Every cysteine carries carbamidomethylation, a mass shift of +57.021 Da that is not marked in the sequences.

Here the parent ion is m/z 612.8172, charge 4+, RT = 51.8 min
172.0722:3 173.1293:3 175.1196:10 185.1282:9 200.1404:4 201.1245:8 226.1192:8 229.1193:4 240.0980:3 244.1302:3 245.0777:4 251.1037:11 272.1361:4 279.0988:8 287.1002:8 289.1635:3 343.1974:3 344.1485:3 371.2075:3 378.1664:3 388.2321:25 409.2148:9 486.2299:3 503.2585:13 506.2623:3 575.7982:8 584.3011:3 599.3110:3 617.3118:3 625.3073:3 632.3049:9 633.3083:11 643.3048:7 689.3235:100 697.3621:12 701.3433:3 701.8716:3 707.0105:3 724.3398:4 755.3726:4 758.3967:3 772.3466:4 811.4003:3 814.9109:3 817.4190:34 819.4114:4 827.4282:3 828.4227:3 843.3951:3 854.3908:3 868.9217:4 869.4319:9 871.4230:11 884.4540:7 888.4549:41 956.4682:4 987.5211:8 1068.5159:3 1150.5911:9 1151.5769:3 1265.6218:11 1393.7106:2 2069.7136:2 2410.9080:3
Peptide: ALKNGDLDEVKDYVAKGEDVNR
Certainty: 0.99
Not ruled out: none in contention
Error: +4.3 ppm
Backbone bonds with an ion: 18 of 21
Measured neutral mass: 2447.240 Da
Order taken from the database: A1-L2, N4-D6
Peak labels: int. NG (172.0722); y1 (175.1196); b2 (185.1282); int. AK (200.1404); int. DL-28 (201.1245); int. DL (229.1193); int. KD (244.1302); int. DE (245.0777); int. DY-28 (251.1037); y2-17 (272.1361); int. DY (279.0988); int. NGD (287.1002); y2 (289.1635); int. VKD (343.1974); int. DLD (344.1485); y3-17 (371.2075); int. DYV (378.1664); y3 (388.2321); y7(2+) (409.2148); y4-17 (486.2299); y4 (503.2585); int. VKDY (506.2623); y10(2+) (575.7982); b6 (599.3110); y16(3+) (617.3118); y5 (632.3049); y11(2+) (633.3083); y6 (689.3235); y12(2+) (697.3621); y20(3+) (755.3726); y14(2+) (811.4003); y7 (817.4190); b8 (827.4282); y15(2+) (868.9217); y8-17 (871.4230); y8 (888.4549); b9 (956.4682); y9 (987.5211); y19(2+) (1068.5159); y10 (1150.5911); y11 (1265.6218); y12 (1393.7106)

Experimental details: Sample species: Homo sapiens. Experimental condition: material: cultured colon cancer cells; method: Q Exactive LC-MS/MS. Fragmentation by HCD.